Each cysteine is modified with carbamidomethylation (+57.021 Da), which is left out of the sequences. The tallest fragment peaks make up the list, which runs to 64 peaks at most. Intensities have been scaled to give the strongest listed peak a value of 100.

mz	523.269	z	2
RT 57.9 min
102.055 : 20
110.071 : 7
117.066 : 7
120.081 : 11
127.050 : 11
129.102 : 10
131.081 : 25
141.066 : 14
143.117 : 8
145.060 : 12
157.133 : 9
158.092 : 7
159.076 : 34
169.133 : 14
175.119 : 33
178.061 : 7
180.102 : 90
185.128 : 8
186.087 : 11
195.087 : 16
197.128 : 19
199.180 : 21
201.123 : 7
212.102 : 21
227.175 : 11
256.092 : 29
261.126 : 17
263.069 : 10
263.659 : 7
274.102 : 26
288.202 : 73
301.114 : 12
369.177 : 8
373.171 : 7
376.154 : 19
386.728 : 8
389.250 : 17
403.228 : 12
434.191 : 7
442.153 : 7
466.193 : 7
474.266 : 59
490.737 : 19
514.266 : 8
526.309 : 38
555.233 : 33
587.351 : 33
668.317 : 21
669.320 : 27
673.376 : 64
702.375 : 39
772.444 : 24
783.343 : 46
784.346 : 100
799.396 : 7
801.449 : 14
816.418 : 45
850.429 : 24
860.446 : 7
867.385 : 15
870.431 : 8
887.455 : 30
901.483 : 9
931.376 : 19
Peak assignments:
175.119 y1+ +R
288.202 y2+ +L
403.228 y3+ +D
474.266 y4+ +A
587.351 y5+ +I
702.375 y6+ +D
816.418 y7+ +N
887.455 y8+ +A
159.076 b2+ +AS
158.092 y1-NH3+
799.396 y7-NH3+
870.431 y8-NH3+
141.066 b2-H2O+
212.102 b3-H2O+
442.153 b5-NH3+
555.233 b6-NH3+
131.081 a2+
514.266 prec-H2O++
301.114 internal AND
First choice: ASANDIADLR (99%)
Chemical formula: C42H72N14O17 | Matched intensity: 36% | Bonds covered: 8 of 9

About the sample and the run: Proteolysis was carried out with trypsin. Acquisition: HCD on Orbitrap Exploris 480.